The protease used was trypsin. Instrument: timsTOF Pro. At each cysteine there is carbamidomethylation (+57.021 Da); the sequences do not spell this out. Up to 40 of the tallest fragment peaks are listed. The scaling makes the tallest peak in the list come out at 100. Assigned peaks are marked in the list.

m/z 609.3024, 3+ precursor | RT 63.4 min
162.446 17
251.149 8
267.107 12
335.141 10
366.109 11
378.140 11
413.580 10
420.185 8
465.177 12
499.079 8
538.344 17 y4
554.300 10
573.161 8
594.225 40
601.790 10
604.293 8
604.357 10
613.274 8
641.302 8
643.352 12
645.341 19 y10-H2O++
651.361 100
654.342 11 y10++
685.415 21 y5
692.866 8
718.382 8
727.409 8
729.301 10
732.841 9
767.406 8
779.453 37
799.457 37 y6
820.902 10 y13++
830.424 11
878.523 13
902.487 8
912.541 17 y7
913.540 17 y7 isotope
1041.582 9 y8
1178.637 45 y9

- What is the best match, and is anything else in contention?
  NADFAEHELNFHLLR 99%

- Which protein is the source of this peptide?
  Hydroperoxide isomerase ALOXE3-like (LOC118941428, A0A8C7T1E9, Oncorhynchus mykiss), residues 370 to 384 (shared; other genes: 3).

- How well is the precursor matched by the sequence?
  -2.9 ppm, based on a calculated m/z of 609.3042.